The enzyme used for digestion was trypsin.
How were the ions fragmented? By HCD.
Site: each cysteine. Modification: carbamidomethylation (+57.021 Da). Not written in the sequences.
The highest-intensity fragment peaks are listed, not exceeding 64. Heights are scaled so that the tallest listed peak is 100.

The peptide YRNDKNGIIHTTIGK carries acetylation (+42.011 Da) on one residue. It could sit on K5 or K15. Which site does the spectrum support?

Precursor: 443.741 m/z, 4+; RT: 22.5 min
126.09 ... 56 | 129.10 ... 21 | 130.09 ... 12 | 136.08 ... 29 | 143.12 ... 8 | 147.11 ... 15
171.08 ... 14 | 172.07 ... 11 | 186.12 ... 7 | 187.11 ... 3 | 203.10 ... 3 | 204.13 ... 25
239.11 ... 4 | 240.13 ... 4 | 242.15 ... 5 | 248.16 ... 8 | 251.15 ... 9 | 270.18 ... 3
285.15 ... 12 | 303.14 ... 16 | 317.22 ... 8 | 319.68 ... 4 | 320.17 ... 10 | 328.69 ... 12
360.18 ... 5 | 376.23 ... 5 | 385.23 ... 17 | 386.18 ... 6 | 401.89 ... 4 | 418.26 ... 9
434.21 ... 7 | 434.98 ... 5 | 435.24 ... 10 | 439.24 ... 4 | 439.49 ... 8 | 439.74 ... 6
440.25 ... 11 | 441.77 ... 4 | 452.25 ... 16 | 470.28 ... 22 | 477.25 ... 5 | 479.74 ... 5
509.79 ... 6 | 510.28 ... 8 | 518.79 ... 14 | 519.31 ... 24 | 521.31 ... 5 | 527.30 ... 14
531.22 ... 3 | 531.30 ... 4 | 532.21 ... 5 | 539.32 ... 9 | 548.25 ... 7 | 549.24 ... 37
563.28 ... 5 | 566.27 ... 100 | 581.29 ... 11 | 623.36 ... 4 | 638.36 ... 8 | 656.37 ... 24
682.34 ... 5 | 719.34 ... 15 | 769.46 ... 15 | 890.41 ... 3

Putting the modification on K5 matches y2 at 204.13, y5 at 519.31 and y6 at 656.37; putting it on K15 does not. YRNDK[Acetyl]NGIIHTTIGK, with K5 as the site.

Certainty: fairly high
Ion assignments: 126.09 imm. K(ac)-NH3, 129.10 y1-H2O, 130.09 y1-NH3, 136.08 imm. Y, 143.12 imm. K(ac), 147.11 y1, 172.07 int NG, 186.12 y2-H2O, 187.11 y2-NH3, 203.10 int TT, 204.13 y2, 239.11 int HT, 251.15 int IH, 285.15 int K[Acetyl]N, 303.14 b2-NH3, 317.22 y3, 319.68 y6-H2O++, 320.17 b2, 328.69 y6++, 360.18 b5++, 376.23 y7-H2O++, 385.23 y7++, 386.18 int RND, 418.26 y4, 434.21 b3, 439.24 precursor-H2O++++, 439.49 precursor-NH3++++, 439.74 precursor-NH3++++ iso1, 441.77 y8++, 470.28 y9++, 518.79 y10-NH3++, 519.31 y5, 527.30 y10++, 532.21 b4-NH3, 549.24 b4, 638.36 y6-H2O, 656.37 y6, 719.34 b5, 769.46 y7, 890.41 b7